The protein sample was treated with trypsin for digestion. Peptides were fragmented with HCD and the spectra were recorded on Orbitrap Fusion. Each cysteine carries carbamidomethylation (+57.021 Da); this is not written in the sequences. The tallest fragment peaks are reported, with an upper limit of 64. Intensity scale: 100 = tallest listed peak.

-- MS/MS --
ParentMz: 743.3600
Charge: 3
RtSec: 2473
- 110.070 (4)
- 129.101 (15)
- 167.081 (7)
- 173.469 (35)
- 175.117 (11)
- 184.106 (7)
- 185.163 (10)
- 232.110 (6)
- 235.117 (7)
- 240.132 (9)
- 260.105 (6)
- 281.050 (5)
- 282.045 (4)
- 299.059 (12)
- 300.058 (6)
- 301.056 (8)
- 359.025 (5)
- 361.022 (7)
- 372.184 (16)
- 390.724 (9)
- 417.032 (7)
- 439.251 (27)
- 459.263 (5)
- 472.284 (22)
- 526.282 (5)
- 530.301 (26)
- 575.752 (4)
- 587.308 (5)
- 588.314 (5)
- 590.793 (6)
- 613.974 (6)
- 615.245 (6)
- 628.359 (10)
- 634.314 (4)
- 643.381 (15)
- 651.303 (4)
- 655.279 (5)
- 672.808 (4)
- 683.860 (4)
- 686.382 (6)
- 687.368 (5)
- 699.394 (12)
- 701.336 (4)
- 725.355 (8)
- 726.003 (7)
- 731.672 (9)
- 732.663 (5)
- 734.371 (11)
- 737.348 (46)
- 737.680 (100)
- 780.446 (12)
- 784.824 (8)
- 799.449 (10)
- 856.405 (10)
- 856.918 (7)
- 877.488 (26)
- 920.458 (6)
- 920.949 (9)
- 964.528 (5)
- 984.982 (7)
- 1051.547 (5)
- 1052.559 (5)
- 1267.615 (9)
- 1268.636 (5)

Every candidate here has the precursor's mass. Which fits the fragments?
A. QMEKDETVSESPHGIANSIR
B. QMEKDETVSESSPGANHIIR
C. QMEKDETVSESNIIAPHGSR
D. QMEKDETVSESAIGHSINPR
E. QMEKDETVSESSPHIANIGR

E: QMEKDETVSESSPHIANIGR. Series b and y, matched ions: 12 for A, 16 for B, 12 for C, 12 for D and 19 for E.

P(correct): 99%
Labelled peaks: 175.117 [y1], 459.263 [y4], 530.301 [y5], 643.381 [y6], 780.446 [y7], 390.724 [y7++], 877.488 [y8], 439.251 [y8++], 964.528 [y9], 1051.547 [y10], 526.282 [y10++], 590.793 [y11++], 1267.615 [y12], 634.314 [y12++], 683.860 [y13++], 734.371 [y14++], 856.405 [y16++], 920.458 [y17++], 613.974 [y17+++], 984.982 [y18++], 260.105 [b2], 725.355 [y14-H2O++], 615.245 [b5-NH3], 784.824 [b14-NH3++], 232.110 [a2], 737.348 [parent-H2O+++], 737.680 [parent-NH3+++], 235.117 [internal-PH], 110.070 [H immonium], 1052.559 [y10 isotope]